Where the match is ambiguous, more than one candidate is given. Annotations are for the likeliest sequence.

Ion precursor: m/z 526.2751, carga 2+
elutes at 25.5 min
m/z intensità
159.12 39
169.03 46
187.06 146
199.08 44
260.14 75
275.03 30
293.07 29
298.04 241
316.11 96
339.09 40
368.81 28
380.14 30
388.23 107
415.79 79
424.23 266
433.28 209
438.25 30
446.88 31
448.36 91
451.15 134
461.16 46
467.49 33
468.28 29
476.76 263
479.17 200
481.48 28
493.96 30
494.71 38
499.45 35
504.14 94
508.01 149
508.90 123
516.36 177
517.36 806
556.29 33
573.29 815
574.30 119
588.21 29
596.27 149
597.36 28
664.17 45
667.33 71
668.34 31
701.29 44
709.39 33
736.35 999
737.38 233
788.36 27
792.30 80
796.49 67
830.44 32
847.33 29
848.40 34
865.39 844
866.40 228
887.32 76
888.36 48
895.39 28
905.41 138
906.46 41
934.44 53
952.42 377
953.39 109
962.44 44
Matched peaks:
a2 159.12
b2-H2O 169.03
b2 187.06
y2 260.14
b3-H2O 298.04
b3 316.11
y6++ 368.81
y3 388.23
y7-H2O++ 424.23
y7++ 433.28
a4 451.15
b4-H2O 461.16
y8++ 476.76
b4 479.17
y4 516.36
precursor-H2O++ 517.36
y5-NH3 556.29
y5 573.29
y5 isotope 574.30
b6 664.17
y6 736.35
y6 isotope 737.38
b7 792.30
y7-H2O 847.33
y7-NH3 848.40
y7 865.39
y7 isotope 866.40
b8-H2O 887.32
b8 905.41
b8 isotope 906.46
y8-H2O 934.44
y8 952.42
y8 isotope 953.39
Call: VSEYGQQLK
Assignment confidence: 99%
Monoisotopic mass: 1050.5346 Da; Mass error: +1.0 ppm; Cleavages seen: 8 of 8; Measured neutral mass: 1050.536 Da; Residues the ladder does not order: none

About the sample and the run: Cleaved with trypsin. Instrument: LTQ Orbitrap Velos, CID. Fragment masses are of low resolution, good to about 0.5 m/z.